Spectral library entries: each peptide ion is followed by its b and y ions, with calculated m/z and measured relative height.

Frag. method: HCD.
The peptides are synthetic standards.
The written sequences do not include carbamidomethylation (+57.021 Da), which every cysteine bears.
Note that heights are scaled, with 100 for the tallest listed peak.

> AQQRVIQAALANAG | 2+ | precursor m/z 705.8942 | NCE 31
147.076 5 y2
200.103 7 b2
261.119 18 y3
332.156 8 y4
412.741 16 b7(2+)
445.241 4 y5
448.259 68 b8(2+)
483.778 100 b9(2+)
516.278 1 y6
540.320 33 b10(2+)
575.838 13 b11(2+)
583.331 6 b5
632.860 4 b12(2+)
668.378 59 b13(2+)
696.415 18 b6
715.373 2 y8
824.474 20 b7
895.511 22 b8
966.548 69 b9
1079.632 36 b10
1150.669 29 b11
1264.712 2 b12

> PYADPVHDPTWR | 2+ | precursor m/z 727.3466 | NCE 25
175.119 8 y1
261.123 23 b2
447.187 84 b4
504.257 23 y8(2+)
559.299 87 y4
597.289 25 y10(2+)
643.309 9 b6
674.326 13 y5
678.820 8 y11(2+)
780.367 10 b7
811.385 14 y6
895.394 55 b8
1007.506 100 y8
1122.533 12 y9
1193.570 30 y10

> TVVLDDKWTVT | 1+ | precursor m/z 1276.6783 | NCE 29
201.123 25 b2
300.192 56 b3
413.276 18 b4
506.261 2 y4
528.303 18 b5
634.356 18 y5
643.330 25 b6
749.383 12 y6
771.425 30 b7
864.410 7 y7
957.504 100 b8
977.494 8 y8
1058.552 55 b9
1076.562 7 y9
1157.620 59 b10